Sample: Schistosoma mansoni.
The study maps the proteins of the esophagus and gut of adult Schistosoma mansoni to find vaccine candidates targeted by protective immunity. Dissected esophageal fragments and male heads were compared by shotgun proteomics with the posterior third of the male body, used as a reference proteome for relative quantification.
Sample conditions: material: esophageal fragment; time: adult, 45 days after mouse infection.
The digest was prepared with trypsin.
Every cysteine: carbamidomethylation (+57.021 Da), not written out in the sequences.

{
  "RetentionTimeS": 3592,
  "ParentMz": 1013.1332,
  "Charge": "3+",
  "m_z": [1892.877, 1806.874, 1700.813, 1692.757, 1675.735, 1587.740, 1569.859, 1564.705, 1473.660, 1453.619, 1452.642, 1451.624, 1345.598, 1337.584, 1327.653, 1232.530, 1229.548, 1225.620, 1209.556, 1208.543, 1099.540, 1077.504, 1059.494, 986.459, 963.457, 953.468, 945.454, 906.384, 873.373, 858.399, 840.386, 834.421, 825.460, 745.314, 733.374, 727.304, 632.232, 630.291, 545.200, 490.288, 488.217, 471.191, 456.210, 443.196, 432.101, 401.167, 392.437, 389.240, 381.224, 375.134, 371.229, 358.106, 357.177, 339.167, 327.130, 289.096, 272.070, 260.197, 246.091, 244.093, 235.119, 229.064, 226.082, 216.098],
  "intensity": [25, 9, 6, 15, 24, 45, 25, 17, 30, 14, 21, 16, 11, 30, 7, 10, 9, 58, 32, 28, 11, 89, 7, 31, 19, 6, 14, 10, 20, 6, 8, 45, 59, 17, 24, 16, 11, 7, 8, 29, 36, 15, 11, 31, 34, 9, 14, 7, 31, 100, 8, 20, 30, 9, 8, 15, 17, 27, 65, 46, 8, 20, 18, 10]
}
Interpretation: MNELIDEYHSIQLNEMNETNETELK
Confidence in the match: 99%
Matched intensity: 61%; Bond coverage: 17 of 24; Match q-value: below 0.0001; From protein: Putative vacuolar protein sorting 26, vps26 (A0A3Q0KV65); Location: 574-598; Precursor neutral mass: 3036.378 Da; Order not fixed by the main ion series: M1-N2, I5-H9, N20-E21, L24-K25
Assigned peaks: 216.098 int. TN, 226.082 int. NE-H2O, 229.064 b2-NH3, 244.093 int. NE, 246.091 b2, 260.197 y2, 339.167 int. NEL-H2O, 357.177 int. NEL, 358.106 b3-NH3, 371.229 y3-H2O, 375.134 b3, 389.240 y3, 471.191 b4-NH3, 488.217 b4, 490.288 y4, 545.200 int. DEYH, 733.374 y6, 834.421 y7, 945.454 y8-H2O, 963.457 y8, 1059.494 y9-H2O, 1077.504 y9, 1208.543 y10, 1209.556 y10 isotope, 1232.530 b10, 1337.584 y11, 1345.598 b11, 1451.624 y12, 1473.660 b12, 1564.705 y13, 1675.735 y14-NH3, 1692.757 y14, 1700.813 b14, 1892.877 y16